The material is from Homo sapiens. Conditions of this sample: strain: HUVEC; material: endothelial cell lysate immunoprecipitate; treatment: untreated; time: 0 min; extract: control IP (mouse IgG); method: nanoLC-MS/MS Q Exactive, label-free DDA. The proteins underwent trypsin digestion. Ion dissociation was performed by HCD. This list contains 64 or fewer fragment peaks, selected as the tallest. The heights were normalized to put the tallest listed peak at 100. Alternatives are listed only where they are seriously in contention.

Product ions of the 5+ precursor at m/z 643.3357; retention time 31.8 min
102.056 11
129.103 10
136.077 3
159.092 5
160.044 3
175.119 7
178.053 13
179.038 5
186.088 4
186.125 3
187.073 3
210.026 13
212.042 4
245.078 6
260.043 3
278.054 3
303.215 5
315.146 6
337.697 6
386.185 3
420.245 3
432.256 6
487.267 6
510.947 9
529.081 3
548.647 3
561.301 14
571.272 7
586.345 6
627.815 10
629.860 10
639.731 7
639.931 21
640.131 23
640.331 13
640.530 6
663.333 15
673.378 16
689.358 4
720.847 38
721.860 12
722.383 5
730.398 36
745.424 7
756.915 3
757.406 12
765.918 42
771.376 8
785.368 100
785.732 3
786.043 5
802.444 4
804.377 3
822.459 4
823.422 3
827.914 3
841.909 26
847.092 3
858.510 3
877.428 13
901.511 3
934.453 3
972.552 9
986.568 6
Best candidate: RQAQQERDELADEIANSSGKGALALEEKR
Match confidence: high, 99%
PTMs: none
Elemental formula: C131H222N44O50
Precursor mass error: +7.5 ppm
Cleavages seen: 18 of 28
Measured neutral mass: 3211.642 Da
Stretches of unproven order: R1-E9, G19-K20, G21-A22
What each peak is: b13 2+ 785.368, y15 2+ 765.918, b12 2+ 720.847, y14 2+ 730.398, b14 2+ 841.909, precursor-NH3 5+ iso1 640.131, precursor-NH3 5+ 639.931, y13 2+ 673.378, b11 2+ 663.333, y4 561.301, precursor-NH3 5+ iso2 640.331, b15 2+ 877.428, y15-NH3 2+ 757.406, imm(E) 102.056, b10 2+ 627.815, y12 2+ 629.860, y15 3+ 510.947, precursor-H2O 5+ 639.731, y6 745.424, b9 2+ 571.272, y1 175.119, y5 2+ 337.697, int(DE) 245.078, y9 986.568, y3 432.256, y14 3+ 487.267, y11 2+ 586.345, precursor-NH3 5+ iso3 640.530, y2 303.215, y16 2+ 822.459, int(AN) 186.088, int(GK) 186.125, y7 858.510, b16 2+ 934.453, b24 3+ 847.092, int(AD) 187.073, y16 3+ 548.647, y12 3+ 420.245, y15-H2O 2+ 756.915
Likely interfering peptide: WQAVLAQTDVR, 2+, precursor 643.85. Ions: b2 315.146, b3 386.185, y6 689.358, y7 802.444, y8 901.511, y9 972.552